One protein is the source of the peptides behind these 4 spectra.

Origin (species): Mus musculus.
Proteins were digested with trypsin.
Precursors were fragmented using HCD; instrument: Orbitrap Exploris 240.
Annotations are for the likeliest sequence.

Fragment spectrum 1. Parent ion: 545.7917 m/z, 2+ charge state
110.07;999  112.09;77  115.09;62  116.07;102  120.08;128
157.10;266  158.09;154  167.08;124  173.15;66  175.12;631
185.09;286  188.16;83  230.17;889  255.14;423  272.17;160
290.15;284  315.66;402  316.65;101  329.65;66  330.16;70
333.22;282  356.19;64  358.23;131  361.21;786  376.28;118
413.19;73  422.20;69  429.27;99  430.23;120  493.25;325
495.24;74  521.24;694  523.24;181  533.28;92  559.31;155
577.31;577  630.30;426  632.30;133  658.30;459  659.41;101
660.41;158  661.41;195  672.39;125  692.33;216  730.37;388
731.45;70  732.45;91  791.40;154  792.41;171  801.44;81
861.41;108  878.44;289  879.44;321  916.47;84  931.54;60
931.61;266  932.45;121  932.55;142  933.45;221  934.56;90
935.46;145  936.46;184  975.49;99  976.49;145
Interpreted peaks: 175.12 is y1 | 290.15 is y2 | 730.37 is y6 | 361.21 is b1 | 559.31 is b3 | 672.39 is b4 | 801.44 is b5 | 916.47 is b6 | 158.09 is y1-NH3 | 333.22 is a1 | 112.09 is immonium R-NH3 | 230.17 is intact tag
Peptide matches:
1. [TMT6plex]-MPTLEDR (prob. 95%)
Another precursor seems to contribute: [TMT6plex]-MC[Carbamidomethyl]HPSVDGFTPR, charge 3, m/z 544.93; its peaks: 272.17 is y2 | 521.24 is b2 | 577.31 is y5 | 658.30 is b3 | 692.33 is y6 | 791.40 is y7 | 878.44 is y8 | 975.49 is y9

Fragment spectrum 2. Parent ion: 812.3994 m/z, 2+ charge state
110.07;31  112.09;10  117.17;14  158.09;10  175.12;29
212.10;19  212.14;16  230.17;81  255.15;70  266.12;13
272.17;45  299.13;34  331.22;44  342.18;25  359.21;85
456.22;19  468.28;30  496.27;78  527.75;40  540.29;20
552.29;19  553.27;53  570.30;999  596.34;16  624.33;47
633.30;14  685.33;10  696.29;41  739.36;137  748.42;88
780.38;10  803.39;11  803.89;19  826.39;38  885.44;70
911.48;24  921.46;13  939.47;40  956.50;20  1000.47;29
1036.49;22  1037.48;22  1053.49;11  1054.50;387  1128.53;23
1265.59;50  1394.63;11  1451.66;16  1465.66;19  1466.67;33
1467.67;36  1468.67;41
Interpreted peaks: 175.12 is y1 | 272.17 is y2 | 570.30 is y5 | 685.33 is y6 | 885.44 is y8 | 1000.47 is y9 | 1128.53 is y10 | 359.21 is b1 | 496.27 is b2 | 624.33 is b3 | 739.36 is b4 | 826.39 is b5 | 939.47 is b6 | 1054.50 is b7 | 527.75 is b7++ | 1265.59 is b9 | 633.30 is b9++ | 158.09 is y1-NH3 | 255.15 is y2-NH3 | 342.18 is y3-NH3 | 456.22 is y4-NH3 | 552.29 is y5-H2O | 553.27 is y5-NH3 | 921.46 is b6-H2O | 1036.49 is b7-H2O | 1037.48 is b7-NH3 | 331.22 is a1 | 468.28 is a2 | 596.34 is a3 | 911.48 is a6 | 803.39 is precursor-H2O++ | 803.89 is precursor-NH3++ | 212.10 is internal PN | 266.12 is internal HQ | 299.13 is internal PNS | 110.07 is immonium H | 112.09 is immonium R-NH3 | 230.17 is intact tag
Peptide matches:
1. [TMT6plex]-EHQDSLDPNSPR (prob. 99%)

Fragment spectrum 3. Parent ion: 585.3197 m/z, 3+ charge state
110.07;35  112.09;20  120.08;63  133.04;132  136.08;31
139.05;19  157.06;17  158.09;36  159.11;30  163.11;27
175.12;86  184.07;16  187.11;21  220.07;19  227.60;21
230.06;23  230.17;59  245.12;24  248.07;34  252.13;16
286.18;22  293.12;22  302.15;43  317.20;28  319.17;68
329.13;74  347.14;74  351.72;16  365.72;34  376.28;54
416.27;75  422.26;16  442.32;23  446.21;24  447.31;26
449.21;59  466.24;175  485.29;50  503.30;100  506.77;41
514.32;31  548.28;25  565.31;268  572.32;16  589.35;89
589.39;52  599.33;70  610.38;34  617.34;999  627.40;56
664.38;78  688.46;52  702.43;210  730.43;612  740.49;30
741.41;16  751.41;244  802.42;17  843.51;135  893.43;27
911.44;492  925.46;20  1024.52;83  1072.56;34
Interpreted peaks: 175.12 is y1 | 319.17 is y3 | 466.24 is y4 | 565.31 is y5 | 664.38 is y6 | 751.41 is y7 | 911.44 is y8 | 1024.52 is y9 | 317.20 is b1 | 416.27 is b2 | 503.30 is b3 | 617.34 is b4 | 730.43 is b5 | 843.51 is b6 | 158.09 is y1-NH3 | 245.12 is y2-NH3 | 302.15 is y3-NH3 | 449.21 is y4-NH3 | 548.28 is y5-NH3 | 893.43 is y8-H2O | 485.29 is b3-H2O | 599.33 is b4-H2O | 1072.56 is b8-H2O | 589.35 is a4 | 702.43 is a5 | 159.11 is internal VS-CO | 187.11 is internal VS | 220.07 is internal C[Carbamidomethyl]S-CO | 230.06 is internal C[Carbamidomethyl]S-H2O | 248.07 is internal C[Carbamidomethyl]S | 286.18 is internal SVV | 329.13 is internal C[Carbamidomethyl]SV-H2O | 347.14 is internal C[Carbamidomethyl]SV | 446.21 is internal C[Carbamidomethyl]SVV | 112.09 is immonium R-NH3 | 120.08 is immonium F | 133.04 is immonium C(cam) | 230.17 is intact tag
Peptide matches:
1. [TMT6plex]-SVSNIIC[Carbamidomethyl]SVVFGSR (prob. 99%)

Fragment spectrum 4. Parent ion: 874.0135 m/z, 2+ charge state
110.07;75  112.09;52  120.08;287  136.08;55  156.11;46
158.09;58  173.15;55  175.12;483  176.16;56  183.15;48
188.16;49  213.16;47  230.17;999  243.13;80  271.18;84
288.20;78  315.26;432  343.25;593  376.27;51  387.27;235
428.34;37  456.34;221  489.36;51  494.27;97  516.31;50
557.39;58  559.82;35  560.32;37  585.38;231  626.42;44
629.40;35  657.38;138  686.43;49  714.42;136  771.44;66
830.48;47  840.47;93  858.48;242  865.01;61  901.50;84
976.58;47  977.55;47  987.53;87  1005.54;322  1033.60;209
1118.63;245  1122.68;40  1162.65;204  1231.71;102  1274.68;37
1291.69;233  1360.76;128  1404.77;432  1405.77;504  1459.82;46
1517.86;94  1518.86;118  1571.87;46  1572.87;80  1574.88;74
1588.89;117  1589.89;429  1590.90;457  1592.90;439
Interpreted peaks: 175.12 is y1 | 288.20 is y2 | 387.27 is y3 | 516.31 is y4 | 629.40 is y5 | 976.58 is y8 | 1033.60 is y9 | 1162.65 is y10 | 1291.69 is y11 | 1404.77 is y12 | 343.25 is b1 | 456.34 is b2 | 585.38 is b3 | 714.42 is b4 | 771.44 is b5 | 858.48 is b6 | 1005.54 is b7 | 1118.63 is b8 | 1231.71 is b9 | 1360.76 is b10 | 1459.82 is b11 | 158.09 is y1-NH3 | 271.18 is y2-NH3 | 840.47 is b6-H2O | 987.53 is b7-H2O | 315.26 is a1 | 428.34 is a2 | 557.39 is a3 | 686.43 is a4 | 830.48 is a6 | 977.55 is a7 | 865.01 is precursor-H2O++ | 213.16 is internal VL | 243.13 is internal LE | 112.09 is immonium R-NH3 | 120.08 is immonium F | 230.17 is intact tag | 1405.77 is y12 M+1
Peptide matches:
1. [TMT6plex]-ILEEGSFLLEVLR (prob. 99%)

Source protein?
Cytochrome P450 2F2 (Cyp2f2, P33267).

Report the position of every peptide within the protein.
ILEEGSFLLEVLR (146-158), SVSNIICSVVFGSR (174-187), EHQDSLDPNSPR (251-262), MPTLEDR (337-343).

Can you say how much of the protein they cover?
Out of 491 residues, 46; that is 9%.